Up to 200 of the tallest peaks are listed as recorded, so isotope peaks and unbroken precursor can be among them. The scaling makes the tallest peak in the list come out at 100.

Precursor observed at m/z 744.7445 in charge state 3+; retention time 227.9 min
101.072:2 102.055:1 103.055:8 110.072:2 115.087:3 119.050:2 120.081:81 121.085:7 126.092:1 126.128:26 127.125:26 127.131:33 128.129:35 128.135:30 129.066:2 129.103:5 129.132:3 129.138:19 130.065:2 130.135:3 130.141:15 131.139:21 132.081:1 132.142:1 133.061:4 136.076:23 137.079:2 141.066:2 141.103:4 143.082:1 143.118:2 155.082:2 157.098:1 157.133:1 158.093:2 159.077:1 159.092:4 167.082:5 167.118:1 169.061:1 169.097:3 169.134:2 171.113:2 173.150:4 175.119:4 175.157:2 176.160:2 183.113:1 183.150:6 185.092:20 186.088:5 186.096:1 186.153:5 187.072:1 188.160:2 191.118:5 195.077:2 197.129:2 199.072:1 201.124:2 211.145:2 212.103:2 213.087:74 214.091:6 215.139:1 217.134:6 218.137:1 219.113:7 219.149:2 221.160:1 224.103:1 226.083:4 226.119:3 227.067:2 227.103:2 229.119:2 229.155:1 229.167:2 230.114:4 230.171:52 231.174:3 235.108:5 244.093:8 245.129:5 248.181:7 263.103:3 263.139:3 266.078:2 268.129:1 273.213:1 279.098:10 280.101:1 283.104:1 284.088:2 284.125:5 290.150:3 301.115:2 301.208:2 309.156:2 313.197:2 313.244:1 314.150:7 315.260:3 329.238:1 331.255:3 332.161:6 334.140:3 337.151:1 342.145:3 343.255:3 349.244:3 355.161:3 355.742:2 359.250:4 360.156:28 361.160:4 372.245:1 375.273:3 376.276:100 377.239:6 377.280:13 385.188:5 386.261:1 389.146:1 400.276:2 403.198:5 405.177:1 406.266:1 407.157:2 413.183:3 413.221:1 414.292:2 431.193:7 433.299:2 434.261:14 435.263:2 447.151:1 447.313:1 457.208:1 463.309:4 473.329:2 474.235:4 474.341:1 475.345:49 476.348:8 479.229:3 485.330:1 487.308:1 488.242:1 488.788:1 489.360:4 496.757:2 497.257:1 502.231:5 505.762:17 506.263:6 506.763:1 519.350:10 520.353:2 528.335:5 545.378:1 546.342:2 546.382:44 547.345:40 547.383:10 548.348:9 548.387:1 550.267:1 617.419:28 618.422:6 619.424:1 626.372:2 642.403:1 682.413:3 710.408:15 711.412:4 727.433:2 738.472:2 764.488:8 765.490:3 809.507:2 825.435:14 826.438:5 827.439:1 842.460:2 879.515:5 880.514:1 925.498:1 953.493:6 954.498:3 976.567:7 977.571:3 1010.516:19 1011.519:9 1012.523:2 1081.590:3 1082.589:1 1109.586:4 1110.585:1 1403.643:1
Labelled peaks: 376.276 is y1, 475.345 is y2, 546.382 is y3, 617.419 is y4, 764.488 is y5, 879.515 is y6, 976.567 is y7, 488.788 is y7++, 377.239 is b1, 434.261 is b2, 547.345 is b3, 710.408 is b4, 825.435 is b5, 953.493 is b6, 1010.516 is b7, 1109.586 is b8, 359.250 is y1-NH3, 349.244 is a1, 406.266 is a2, 519.350 is a3, 682.413 is a4, 925.498 is a6, 1081.590 is a8, 115.087 is internal AA-CO, 129.103 is internal GV-CO, 143.082 is internal AA, 143.118 is internal GL-CO, 157.098 is internal GV, 158.093 is internal QG-CO, 171.113 is internal GL, 185.092 is internal PD-CO, 186.088 is internal QG, 191.118 is internal FA-CO, 213.087 is internal PD, 217.134 is internal FP-CO, 219.113 is internal FA, 235.108 is internal DF-CO, 244.093 is internal DQ, 245.129 is internal FP, 263.103 is internal DF, 279.098 is internal YD, 290.150 is internal FAA, 301.115 is internal DQG, 334.140 is internal DFA, 360.156 is internal FPD, 405.177 is internal DFAA, 407.157 is internal YDQ, 431.193 is internal PDFA, 502.231 is internal PDFAA, 101.072 is immonium Q, 120.081 is immonium F, 136.076 is immonium Y, 230.171 is cleaved tag, 126.128 is tag reporter, 127.125 is tag reporter, 127.131 is tag reporter, 128.129 is tag reporter, 128.135 is tag reporter, 129.132 is tag reporter, 129.138 is tag reporter, 130.135 is tag reporter, 130.141 is tag reporter, 131.139 is tag reporter, 121.085 is immonium F 13C, 132.142 is tag reporter 13C, 137.079 is immonium Y 13C, 186.096 is internal PD-CO 13C, 214.091 is internal PD 13C, 218.137 is internal FP-CO 13C, 231.174 is cleaved tag 13C, 280.101 is internal YD 13C, 361.160 is internal FPD 13C, 377.280 is y1 13C, 435.263 is b2 13C, 476.348 is y2 13C, 520.353 is a3 13C, 547.383 is y3 13C, 548.348 is b3 13C, 548.387 is y3 13C2, 618.422 is y4 13C, 619.424 is y4 13C2, 711.412 is b4 13C, 765.490 is y5 13C, 826.438 is b5 13C, 827.439 is b5 13C2, 880.514 is y6 13C, 954.498 is b6 13C, 977.571 is y7 13C, 1011.519 is b7 13C, 1012.523 is b7 13C2, 1082.589 is a8 13C, 1110.585 is b8 13C
Proposed peptide: (+229.16)-FGLYDQGVFPDFAAVK(+229.16) [99%]
PTMs: a TMT 6/10/11-plex tag on the N-terminus and a TMT 6/10/11-plex tag on K16
Elemental formula: C102[13C]8H160N20[15N]2O27
Theoretical neutral mass: 2231.2032 Da
Backbone bonds with an ion: 15 of 15
Neutral mass: 2231.212 Da
Order taken from the database: none

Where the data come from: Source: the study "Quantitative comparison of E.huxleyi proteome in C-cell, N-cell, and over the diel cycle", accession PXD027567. Source species: Emiliania huxleyi. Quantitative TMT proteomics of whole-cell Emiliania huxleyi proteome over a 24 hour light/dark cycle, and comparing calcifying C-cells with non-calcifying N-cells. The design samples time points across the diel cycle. Cells sonicated in SDS buffer, FASP/on-filter tryptic digest, TMT labelling, C18 desalting; nanoLC (EASY-nLC 1000, C18, 4 h gradient) on Q Exactive HF. enzyme=trypsin. Tandem mass spectra were obtained on Q Exactive HF by means of HCD fragmentation.